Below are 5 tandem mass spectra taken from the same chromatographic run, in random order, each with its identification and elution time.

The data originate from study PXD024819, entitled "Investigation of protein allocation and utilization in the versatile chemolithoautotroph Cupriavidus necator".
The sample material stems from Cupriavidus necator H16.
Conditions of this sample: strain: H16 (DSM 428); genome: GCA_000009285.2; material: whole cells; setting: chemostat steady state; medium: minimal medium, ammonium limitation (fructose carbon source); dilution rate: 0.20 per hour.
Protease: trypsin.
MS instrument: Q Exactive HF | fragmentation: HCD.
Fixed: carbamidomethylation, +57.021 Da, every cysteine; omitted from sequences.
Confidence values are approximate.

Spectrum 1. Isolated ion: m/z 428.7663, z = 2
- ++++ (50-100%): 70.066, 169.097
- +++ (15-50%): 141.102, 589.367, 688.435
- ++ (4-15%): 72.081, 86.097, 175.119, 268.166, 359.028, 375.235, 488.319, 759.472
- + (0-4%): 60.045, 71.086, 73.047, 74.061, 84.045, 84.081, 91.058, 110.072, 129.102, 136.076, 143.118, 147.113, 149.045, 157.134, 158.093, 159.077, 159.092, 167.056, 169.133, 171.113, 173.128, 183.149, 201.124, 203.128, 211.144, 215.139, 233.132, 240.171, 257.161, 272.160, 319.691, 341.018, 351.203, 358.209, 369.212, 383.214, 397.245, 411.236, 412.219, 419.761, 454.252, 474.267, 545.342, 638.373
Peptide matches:
1. PAVTLTVR (confident, 99%)
Fragment ions:
| m/z | ion |
|---|---|
| 175.119 | y1 |
| 375.235 | y3 |
| 488.319 | y4 |
| 589.367 | y5 |
| 688.435 | y6 |
| 759.472 | y7 |
| 169.097 | b2 |
| 268.166 | b3 |
| 369.212 | b4 |
| 158.093 | y1-NH3 |
| 257.161 | y2-NH3 |
| 358.209 | y3-NH3 |
| 351.203 | b4-H2O |
| 141.102 | a2 |
| 240.171 | a3 |
| 419.761 | precursor-H2O++ |
| 143.118 | internal-AV-CO |
| 171.113 | internal-AV |
| 173.128 | internal-VT-CO |
| 201.124 | internal-VT |
| 215.139 | internal-TL |
| 272.160 | internal-AVT |
| 70.066 | Imm-P |
| 72.081 | Imm-V |
| 74.061 | Imm-T |
| 86.097 | Imm-L/I |
Elution time: 30.7 minutes

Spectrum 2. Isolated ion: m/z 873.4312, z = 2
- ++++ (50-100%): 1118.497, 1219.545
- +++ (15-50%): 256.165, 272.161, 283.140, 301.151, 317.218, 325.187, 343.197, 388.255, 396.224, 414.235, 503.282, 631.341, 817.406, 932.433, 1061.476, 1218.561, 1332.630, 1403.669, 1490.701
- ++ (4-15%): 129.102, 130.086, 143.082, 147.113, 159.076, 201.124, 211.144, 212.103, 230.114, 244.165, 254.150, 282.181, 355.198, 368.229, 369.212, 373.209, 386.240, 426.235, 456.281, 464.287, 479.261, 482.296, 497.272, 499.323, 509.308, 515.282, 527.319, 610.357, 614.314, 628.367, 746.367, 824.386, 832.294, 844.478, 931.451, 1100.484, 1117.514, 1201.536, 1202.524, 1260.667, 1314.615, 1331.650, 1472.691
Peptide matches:
1. AAISALTGEN(deam)ADQN(deam)AGIK (confident, 98%)
Fragment ions:
| m/z | ion |
|---|---|
| 147.113 | y1 |
| 317.218 | y3 |
| 388.255 | y4 |
| 503.282 | y5 |
| 631.341 | y6 |
| 746.367 | y7 |
| 817.406 | y8 |
| 932.433 | y9 |
| 1061.476 | y10 |
| 1118.497 | y11 |
| 1219.545 | y12 |
| 1332.630 | y13 |
| 1403.669 | y14 |
| 1490.701 | y15 |
| 143.082 | b2 |
| 256.165 | b3 |
| 343.197 | b4 |
| 414.235 | b5 |
| 527.319 | b6 |
| 628.367 | b7 |
| 129.102 | y1-H2O |
| 130.086 | y1-NH3 |
| 614.314 | y6-NH3 |
| 1100.484 | y11-H2O |
| 1201.536 | y12-H2O |
| 1202.524 | y12-NH3 |
| 1314.615 | y13-H2O |
| 1472.691 | y15-H2O |
| 325.187 | b4-H2O |
| 396.224 | b5-H2O |
| 509.308 | b6-H2O |
| 610.357 | b7-H2O |
| 386.240 | a5 |
| 499.323 | a6 |
| 159.076 | internal-SA |
| 201.124 | internal-IS |
| 254.150 | internal-AIS-H2O |
| 272.161 | internal-AIS |
| 373.209 | internal-SALT |
Elution time: 38.0 minutes

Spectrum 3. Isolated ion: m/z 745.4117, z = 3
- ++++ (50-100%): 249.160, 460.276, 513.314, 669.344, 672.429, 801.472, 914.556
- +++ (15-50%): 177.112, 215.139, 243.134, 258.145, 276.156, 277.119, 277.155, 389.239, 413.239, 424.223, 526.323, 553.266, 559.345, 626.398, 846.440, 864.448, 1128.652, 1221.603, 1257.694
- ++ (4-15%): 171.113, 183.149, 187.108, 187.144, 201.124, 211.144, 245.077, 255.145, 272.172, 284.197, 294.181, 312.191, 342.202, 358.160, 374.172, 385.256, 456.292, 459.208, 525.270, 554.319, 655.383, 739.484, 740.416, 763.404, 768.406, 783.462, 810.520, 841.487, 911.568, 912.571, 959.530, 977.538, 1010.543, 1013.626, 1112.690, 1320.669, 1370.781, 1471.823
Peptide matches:
1. LYFEPLTLEDVLEIVALEK (confident, 99%)
Fragment ions:
| m/z | ion |
|---|---|
| 276.156 | y2 |
| 389.239 | y3 |
| 460.276 | y4 |
| 559.345 | y5 |
| 672.429 | y6 |
| 801.472 | y7 |
| 914.556 | y8 |
| 1013.626 | y9 |
| 1128.652 | y10 |
| 1257.694 | y11 |
| 1370.781 | y12 |
| 1471.823 | y13 |
| 841.487 | y15++ |
| 277.155 | b2 |
| 424.223 | b3 |
| 553.266 | b4 |
| 763.404 | b6 |
| 864.448 | b7 |
| 977.538 | b8 |
| 1221.603 | b10 |
| 1320.669 | b11 |
| 258.145 | y2-H2O |
| 783.462 | y7-H2O |
| 846.440 | b7-H2O |
| 959.530 | b8-H2O |
| 249.160 | a2 |
| 525.270 | a4 |
| 171.113 | internal-VA |
| 183.149 | internal-PL-CO |
| 187.144 | internal-LT-CO |
| 211.144 | internal-PL |
| 215.139 | internal-LT |
| 243.134 | internal-LE |
| 245.077 | internal-ED |
| 277.119 | internal-FE |
| 284.197 | internal-IVA |
| 294.181 | internal-PLT-H2O |
| 312.191 | internal-PLT |
| 342.202 | internal-VLE |
| 358.160 | internal-LED |
| 374.172 | internal-FEP |
| 413.239 | internal-EIVA |
| 459.208 | internal-TLED |
| 554.319 | internal-PLTLE |
| 669.344 | internal-PLTLED |
Elution time: 85.0 minutes

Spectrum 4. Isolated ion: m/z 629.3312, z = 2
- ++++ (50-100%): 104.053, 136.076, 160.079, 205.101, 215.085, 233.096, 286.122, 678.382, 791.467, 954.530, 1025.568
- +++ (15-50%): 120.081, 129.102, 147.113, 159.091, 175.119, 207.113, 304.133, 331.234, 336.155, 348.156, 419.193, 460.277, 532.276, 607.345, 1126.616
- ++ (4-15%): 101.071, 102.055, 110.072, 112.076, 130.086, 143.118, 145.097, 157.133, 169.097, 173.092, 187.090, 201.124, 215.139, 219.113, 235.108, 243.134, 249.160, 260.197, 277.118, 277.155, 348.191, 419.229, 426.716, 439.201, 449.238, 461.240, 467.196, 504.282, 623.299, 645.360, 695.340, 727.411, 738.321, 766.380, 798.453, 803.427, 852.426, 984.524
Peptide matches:
1. MTAYLAFEALK (confident, 99%)
Fragment ions:
| m/z | ion |
|---|---|
| 147.113 | y1 |
| 260.197 | y2 |
| 331.234 | y3 |
| 460.277 | y4 |
| 607.345 | y5 |
| 678.382 | y6 |
| 791.467 | y7 |
| 954.530 | y8 |
| 1025.568 | y9 |
| 1126.616 | y10 |
| 233.096 | b2 |
| 304.133 | b3 |
| 467.196 | b4 |
| 129.102 | y1-H2O |
| 130.086 | y1-NH3 |
| 504.282 | y9-H2O++ |
| 215.085 | b2-H2O |
| 286.122 | b3-H2O |
| 205.101 | a2 |
| 439.201 | a4 |
| 145.097 | internal-TA-CO |
| 173.092 | internal-TA |
| 207.113 | internal-AY-CO |
| 219.113 | internal-AF |
| 235.108 | internal-AY |
| 249.160 | internal-YL-CO |
| 277.118 | internal-FE |
| 277.155 | internal-YL |
| 336.155 | internal-TAY |
| 348.156 | internal-AFE |
| 348.191 | internal-AYL |
| 419.193 | internal-AFEA |
| 419.229 | internal-AYLA |
| 449.238 | internal-TAYL |
| 461.240 | internal-LAFE |
| 102.055 | Imm-E |
| 104.053 | Imm-M |
| 120.081 | Imm-F |
| 136.076 | Imm-Y |
Elution time: 52.4 minutes

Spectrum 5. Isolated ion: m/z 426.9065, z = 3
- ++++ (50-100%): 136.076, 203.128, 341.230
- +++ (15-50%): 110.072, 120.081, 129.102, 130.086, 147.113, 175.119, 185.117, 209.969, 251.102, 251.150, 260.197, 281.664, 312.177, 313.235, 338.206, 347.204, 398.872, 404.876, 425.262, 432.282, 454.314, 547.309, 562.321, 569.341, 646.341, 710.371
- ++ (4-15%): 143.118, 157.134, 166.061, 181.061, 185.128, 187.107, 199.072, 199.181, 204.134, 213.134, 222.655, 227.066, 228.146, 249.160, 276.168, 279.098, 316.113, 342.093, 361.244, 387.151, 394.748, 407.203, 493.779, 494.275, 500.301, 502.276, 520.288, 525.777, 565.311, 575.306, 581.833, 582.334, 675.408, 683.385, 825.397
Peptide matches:
1. RALIDYDATLK (confident, 99%)
Fragment ions:
| m/z | ion |
|---|---|
| 147.113 | y1 |
| 260.197 | y2 |
| 361.244 | y3 |
| 432.282 | y4 |
| 547.309 | y5 |
| 710.371 | y6 |
| 825.397 | y7 |
| 228.146 | b2 |
| 341.230 | b3 |
| 454.314 | b4 |
| 569.341 | b5 |
| 129.102 | y1-H2O |
| 130.086 | y1-NH3 |
| 276.168 | b5-H2O++ |
| 313.235 | a3 |
| 136.076 | Imm-Y |
Elution time: 34.2 minutes